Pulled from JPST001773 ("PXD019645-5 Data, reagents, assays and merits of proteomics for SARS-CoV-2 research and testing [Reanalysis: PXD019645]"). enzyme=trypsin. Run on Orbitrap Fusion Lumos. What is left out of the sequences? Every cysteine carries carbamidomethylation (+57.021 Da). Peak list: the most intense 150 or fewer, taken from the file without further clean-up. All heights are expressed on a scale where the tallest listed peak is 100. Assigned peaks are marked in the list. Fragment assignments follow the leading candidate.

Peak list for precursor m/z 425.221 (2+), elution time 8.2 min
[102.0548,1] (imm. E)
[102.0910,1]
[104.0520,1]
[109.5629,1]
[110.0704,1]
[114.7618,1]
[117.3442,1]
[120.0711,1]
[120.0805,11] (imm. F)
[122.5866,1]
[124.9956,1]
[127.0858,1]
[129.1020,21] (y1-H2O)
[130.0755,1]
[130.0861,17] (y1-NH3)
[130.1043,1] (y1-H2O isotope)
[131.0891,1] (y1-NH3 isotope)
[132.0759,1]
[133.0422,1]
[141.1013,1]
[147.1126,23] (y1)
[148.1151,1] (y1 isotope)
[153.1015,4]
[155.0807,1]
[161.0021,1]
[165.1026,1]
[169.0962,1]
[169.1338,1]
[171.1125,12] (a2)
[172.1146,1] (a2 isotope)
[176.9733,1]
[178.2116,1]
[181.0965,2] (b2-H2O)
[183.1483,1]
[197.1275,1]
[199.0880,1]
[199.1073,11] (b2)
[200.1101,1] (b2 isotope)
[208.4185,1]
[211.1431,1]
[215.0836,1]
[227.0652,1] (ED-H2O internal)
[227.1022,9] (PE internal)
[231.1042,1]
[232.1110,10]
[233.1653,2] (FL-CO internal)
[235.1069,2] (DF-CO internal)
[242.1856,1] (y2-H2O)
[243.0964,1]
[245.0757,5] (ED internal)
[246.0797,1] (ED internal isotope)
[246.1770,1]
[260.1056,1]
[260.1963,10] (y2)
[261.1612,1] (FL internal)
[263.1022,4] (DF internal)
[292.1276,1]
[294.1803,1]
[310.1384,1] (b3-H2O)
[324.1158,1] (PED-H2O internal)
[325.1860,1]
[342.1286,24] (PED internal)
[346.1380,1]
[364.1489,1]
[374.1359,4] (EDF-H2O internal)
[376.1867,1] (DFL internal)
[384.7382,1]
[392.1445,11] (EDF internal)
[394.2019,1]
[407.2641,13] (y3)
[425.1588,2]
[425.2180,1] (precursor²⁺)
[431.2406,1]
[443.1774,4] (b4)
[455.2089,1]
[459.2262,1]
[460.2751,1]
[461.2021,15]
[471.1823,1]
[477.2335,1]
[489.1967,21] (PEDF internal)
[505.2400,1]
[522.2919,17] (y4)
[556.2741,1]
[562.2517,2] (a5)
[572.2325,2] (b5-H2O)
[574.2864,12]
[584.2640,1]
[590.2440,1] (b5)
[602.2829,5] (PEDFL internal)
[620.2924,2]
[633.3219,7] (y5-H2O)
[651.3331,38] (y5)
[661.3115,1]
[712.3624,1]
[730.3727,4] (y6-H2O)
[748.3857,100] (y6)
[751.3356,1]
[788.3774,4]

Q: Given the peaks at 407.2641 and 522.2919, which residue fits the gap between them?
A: The two peaks differ by 115.0278; this matches aspartate (D), residue mass 115.0269.

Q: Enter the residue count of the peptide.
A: 7 amino acid residues.

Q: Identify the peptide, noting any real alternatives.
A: TPEDFLK, 99%

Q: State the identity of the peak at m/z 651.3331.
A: At m/z 651.3331: y5, corresponding to the last 5 residues (EDFLK), charge 1+.

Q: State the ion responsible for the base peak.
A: m/z 748.3857 = y6; the last 6 residues (PEDFLK), charge 1+.

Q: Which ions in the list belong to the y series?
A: y1, y2, y3, y4, y5 and y6.

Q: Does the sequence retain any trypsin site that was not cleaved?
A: Count: 0.